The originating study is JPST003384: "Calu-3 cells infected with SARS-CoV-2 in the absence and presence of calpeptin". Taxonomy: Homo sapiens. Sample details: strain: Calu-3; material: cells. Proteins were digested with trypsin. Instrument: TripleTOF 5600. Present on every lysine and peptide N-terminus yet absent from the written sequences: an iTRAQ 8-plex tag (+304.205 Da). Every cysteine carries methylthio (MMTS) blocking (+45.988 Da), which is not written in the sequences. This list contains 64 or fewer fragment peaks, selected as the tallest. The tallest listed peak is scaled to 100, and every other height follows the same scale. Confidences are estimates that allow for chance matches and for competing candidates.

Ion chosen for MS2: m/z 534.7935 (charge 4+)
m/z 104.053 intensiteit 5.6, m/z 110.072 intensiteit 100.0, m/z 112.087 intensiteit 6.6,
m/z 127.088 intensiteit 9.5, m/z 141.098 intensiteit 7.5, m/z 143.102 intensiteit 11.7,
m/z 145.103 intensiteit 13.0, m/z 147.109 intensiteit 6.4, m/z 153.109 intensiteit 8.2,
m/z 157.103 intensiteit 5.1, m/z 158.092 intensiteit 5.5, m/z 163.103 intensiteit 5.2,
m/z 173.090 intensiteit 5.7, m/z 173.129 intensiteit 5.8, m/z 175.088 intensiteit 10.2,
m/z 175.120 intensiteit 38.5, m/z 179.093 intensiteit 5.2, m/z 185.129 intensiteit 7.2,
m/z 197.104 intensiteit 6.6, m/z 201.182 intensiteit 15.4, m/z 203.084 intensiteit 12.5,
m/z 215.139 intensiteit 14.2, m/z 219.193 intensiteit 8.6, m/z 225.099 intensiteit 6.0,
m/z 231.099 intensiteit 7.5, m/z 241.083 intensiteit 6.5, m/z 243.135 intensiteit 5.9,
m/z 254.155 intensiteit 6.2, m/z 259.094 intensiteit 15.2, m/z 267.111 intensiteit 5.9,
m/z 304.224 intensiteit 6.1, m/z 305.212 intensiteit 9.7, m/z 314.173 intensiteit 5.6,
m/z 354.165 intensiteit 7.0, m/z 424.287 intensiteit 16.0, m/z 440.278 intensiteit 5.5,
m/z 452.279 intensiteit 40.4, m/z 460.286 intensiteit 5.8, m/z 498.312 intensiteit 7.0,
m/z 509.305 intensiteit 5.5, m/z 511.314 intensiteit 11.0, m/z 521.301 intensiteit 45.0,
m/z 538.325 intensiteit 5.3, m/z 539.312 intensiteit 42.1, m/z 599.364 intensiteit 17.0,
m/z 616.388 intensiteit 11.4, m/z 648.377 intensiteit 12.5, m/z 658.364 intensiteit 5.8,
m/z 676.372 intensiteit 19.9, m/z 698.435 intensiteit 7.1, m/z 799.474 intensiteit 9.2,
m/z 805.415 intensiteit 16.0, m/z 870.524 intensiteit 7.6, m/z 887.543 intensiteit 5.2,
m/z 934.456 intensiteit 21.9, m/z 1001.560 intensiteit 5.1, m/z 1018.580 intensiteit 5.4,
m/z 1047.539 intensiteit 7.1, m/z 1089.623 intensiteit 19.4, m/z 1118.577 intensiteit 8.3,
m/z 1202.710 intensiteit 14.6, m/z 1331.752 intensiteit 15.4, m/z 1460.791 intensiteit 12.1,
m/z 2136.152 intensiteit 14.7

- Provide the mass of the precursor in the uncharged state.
  2135.145 Da, found by subtracting 1.00728 from the m/z and multiplying the difference by 4.

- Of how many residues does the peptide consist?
  Peptide length = 16 residues.

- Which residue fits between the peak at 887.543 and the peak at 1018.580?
  Delta = 131.037; match: methionine (M) (residue mass 131.040).

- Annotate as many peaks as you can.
  175.120 y1, 616.388 y5, 887.543 y8, 1018.580 y9, 1089.623 y10, 1202.710 y11, 1331.752 y12, 1460.791 y13, 452.279 b1, 539.312 b2, 676.372 b3, 805.415 b4, 934.456 b5, 1047.539 b6, 1118.577 b7, 158.092 y1-NH3, 498.312 y4-NH3, 599.364 y5-NH3, 698.435 y6-NH3, 799.474 y7-NH3, 870.524 y8-NH3, 1001.560 y9-NH3, 521.301 b2-H2O, 658.364 b3-H2O, 424.287 a1, 511.314 a2, 648.377 a3, 2136.152 prec, 173.090 AT internal, 175.088 AM-CO internal, 185.129 IA internal, 197.104 SH-CO internal, 203.084 AM internal, 215.139 EI-CO internal, 225.099 SH internal, 231.099 EE-CO internal, 241.083 EE-H2O internal, 243.135 EI internal, 259.094 EE internal, 267.111 HE internal, 314.173 EIA internal, 104.053 imm M, 110.072 imm H, 112.087 imm R-NH3, 305.212 whole tag

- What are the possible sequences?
  FSHEEIAMATVTALRR
P(correct): 99%

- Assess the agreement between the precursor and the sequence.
  The calculated value is m/z 534.7939, and the resulting error is -0.7 ppm.

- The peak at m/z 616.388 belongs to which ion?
  At m/z 616.388: y5, corresponding to the last 5 residues (TALRR), charge 1+.